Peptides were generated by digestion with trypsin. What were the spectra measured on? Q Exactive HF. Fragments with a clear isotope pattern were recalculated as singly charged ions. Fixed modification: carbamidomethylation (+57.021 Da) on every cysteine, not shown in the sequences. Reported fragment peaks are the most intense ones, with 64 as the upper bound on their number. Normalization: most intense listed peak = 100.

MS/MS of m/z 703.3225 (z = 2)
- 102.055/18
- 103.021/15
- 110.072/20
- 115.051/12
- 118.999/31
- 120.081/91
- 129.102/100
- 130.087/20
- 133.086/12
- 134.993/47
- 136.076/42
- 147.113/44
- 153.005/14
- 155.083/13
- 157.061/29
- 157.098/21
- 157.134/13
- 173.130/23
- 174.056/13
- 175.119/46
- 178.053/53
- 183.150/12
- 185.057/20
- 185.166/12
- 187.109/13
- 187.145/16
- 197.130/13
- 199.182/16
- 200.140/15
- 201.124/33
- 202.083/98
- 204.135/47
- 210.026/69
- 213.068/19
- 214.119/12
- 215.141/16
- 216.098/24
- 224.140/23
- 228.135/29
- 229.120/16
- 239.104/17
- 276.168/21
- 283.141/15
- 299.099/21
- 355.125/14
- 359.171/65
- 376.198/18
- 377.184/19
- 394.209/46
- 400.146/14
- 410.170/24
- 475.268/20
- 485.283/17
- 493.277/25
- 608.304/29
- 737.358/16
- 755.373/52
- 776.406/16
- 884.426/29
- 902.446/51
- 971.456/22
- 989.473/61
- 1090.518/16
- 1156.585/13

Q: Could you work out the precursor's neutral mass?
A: Taking the proton mass 1.00728 off the m/z and then multiplying by 2 gives 1404.630 Da.

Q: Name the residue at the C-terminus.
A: Lysine, symbol K.

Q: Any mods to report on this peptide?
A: Yes: oxidation to kynurenine on W10.

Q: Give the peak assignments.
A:
147.113  y1 +K
204.135  y2 +G
394.209  y3 +W[+3.9949]
493.277  y4 +V
608.304  y5 +D
755.373  y6 +F
902.446  y7 +F
989.473  y8 +S
1090.518  y9 +T
202.083  b2 +SN
129.102  y1-H2O
130.087  y1-NH3
187.109  y2-NH3
376.198  y3-H2O
377.184  y3-NH3
475.268  y4-H2O
737.358  y6-H2O
884.426  y7-H2O
971.456  y8-H2O
185.057  b2-NH3
299.099  b3-NH3
400.146  b4-NH3
216.098  NT internal
410.170  FFD internal
120.081  imm. F

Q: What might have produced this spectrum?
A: SNNTSFFDVW[+3.9949]GK
Match probability: 0.90

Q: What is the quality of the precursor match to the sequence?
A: Theoretical m/z = 703.3228, thus error = -0.4 ppm.

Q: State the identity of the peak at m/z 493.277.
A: What appears at m/z 493.277 is y4, namely the last 4 residues (VWGK), charge 1+.